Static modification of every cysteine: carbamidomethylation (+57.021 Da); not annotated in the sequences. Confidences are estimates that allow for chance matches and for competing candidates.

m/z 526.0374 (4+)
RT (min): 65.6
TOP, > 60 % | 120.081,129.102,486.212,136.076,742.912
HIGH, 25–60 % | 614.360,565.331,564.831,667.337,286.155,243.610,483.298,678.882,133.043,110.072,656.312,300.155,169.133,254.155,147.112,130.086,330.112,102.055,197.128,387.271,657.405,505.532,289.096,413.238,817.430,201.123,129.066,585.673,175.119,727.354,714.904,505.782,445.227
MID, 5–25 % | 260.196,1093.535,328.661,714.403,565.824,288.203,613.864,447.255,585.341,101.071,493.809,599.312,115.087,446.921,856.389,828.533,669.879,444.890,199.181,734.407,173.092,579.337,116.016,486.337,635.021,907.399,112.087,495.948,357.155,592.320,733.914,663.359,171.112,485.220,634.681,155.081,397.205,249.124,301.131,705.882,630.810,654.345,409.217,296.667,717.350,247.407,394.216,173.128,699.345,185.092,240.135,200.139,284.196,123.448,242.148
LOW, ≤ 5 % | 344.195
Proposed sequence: EAM[Oxidation]RIGAEVYHNLKNVIK [99%]
Modifications: oxidation on M3; Formula: C92H153N27O27S; Precursor error: +2.6 ppm; Bond coverage: 10 of 17; Protein: Alpha-enolase (ENO1, P06733); Organism: Homo sapiens; Observed mass: 2100.120 Da; Order not fixed by the main ion series: E1-M3, R4-I5, N12-V16
What each peak is: 101.071 -> internal GA-CO; 102.055 -> a1; 110.072 -> immonium H; 112.087 -> immonium R-NH3; 129.066 -> internal GA; 129.102 -> y1-H2O; 130.086 -> y1-NH3; 136.076 -> immonium Y; 147.112 -> y1; 171.112 -> internal IG; 173.092 -> a2; 242.148 -> internal IGA; 243.610 -> b4-H2O^2+; 260.196 -> y2; 300.155 -> b5-H2O^2+; 301.131 -> internal YH; 328.661 -> b6-H2O^2+; 330.112 -> b3-H2O; 483.298 -> y8^2+; 486.212 -> b4-H2O; 564.831 -> y9^2+; 565.331 -> y9^2+ iso1; 585.341 -> y15^3+; 585.673 -> y15^3+ iso1; 614.360 -> y10^2+; 656.312 -> b6-H2O; 669.879 -> y11-H2O^2+; 678.882 -> y11^2+; 705.882 -> y12-NH3^2+; 714.403 -> y12^2+; 714.904 -> y12^2+ iso1; 727.354 -> b7-H2O; 733.914 -> y13-H2O^2+; 734.407 -> y13-NH3^2+; 742.912 -> y13^2+; 828.533 -> y7; 856.389 -> b8-H2O

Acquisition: The sample was taken from Homo sapiens. Sample conditions: clinical group: acute myeloid leukemia; method: Q Exactive LC-MS/MS. Digestion of the proteins employed trypsin. Acquired with HCD fragmentation.